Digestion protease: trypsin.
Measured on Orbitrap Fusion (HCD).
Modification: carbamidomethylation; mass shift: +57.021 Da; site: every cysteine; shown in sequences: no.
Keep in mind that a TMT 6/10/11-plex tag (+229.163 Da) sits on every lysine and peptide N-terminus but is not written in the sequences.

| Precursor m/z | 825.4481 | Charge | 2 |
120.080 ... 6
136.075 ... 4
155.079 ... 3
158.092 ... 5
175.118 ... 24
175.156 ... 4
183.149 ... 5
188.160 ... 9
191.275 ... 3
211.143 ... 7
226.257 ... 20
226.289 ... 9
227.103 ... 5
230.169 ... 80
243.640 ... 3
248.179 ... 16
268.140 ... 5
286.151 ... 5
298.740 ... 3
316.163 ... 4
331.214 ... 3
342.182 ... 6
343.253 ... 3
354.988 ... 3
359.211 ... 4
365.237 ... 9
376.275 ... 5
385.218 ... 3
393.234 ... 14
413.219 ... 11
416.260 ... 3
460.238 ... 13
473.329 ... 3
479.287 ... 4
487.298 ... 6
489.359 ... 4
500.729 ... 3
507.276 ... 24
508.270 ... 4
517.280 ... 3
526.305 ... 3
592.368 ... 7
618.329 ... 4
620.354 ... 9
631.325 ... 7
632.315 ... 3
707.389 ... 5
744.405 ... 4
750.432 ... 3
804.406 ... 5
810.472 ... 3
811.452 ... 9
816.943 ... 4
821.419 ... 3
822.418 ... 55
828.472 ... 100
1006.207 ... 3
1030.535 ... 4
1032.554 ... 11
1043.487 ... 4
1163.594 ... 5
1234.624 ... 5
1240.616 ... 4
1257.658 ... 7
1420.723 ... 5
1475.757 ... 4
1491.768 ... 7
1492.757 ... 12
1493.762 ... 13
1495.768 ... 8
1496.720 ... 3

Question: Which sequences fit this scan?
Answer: YNISDPLMALQR 0.99

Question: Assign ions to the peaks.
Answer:
136.075: Y immonium
158.092: y(1)-NH3
175.118: y(1)
183.149: internal-PL-CO
211.143: internal-PL
230.169: tag ion
286.151: y(2)-NH3
342.182: internal-PLM
365.237: a(1)
393.234: b(1)
413.219: internal-PLMA
416.260: y(3)
487.298: y(4)
507.276: b(2)
526.305: internal-PLMAL
592.368: a(3)
620.354: b(3)
707.389: b(4)
804.406: b(5)-H2O
811.452: y(7)-NH3
822.418: b(5)
828.472: y(7)
1030.535: y(9)
1032.554: b(7)
1163.594: b(8)
1234.624: b(9)
1257.658: y(11)
1475.757: b(11)

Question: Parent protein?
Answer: CTTNBP2 N-terminal-like protein (CTTNBP2NL, Q9P2B4), residues 48 to 59.

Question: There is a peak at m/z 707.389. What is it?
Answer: m/z 707.389, ion b(4), the first 4 residues (YNIS), charge 1+.

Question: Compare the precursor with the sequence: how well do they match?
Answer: theoretical_mz=825.4478; error=+0.4 ppm.